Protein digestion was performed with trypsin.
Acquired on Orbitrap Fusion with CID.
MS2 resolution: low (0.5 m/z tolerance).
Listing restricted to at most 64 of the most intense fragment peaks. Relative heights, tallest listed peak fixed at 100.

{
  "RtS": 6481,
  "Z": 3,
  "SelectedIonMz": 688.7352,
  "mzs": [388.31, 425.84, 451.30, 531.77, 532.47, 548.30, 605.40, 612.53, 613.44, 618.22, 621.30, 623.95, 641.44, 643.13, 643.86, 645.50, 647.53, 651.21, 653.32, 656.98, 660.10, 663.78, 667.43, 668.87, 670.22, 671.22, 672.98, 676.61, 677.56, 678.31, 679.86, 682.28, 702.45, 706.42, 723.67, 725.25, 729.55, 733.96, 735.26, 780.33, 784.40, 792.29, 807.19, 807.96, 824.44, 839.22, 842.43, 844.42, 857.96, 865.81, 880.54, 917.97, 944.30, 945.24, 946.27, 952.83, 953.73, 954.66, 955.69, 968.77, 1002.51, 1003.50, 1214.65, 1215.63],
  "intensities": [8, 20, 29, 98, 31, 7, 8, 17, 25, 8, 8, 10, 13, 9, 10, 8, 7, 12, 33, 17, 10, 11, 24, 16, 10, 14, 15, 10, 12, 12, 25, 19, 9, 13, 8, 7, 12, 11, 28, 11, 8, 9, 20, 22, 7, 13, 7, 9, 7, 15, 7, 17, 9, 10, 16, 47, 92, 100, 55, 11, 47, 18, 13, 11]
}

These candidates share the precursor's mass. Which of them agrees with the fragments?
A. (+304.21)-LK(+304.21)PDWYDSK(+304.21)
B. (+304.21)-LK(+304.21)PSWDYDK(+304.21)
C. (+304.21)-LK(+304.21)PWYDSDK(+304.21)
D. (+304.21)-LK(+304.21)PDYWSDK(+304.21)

D, (+304.21)-LK(+304.21)PDYWSDK(+304.21).

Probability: 99%
Ion assignments:
b2^2	425.84
y1	451.30
b4^2	531.77
y2-H2O	548.30
b5^2	613.44
y3	653.32
b6^2	706.42
y8^2	824.44
y5	1002.51
y5 iso1	1003.50
y7	1214.65
y7 iso1	1215.63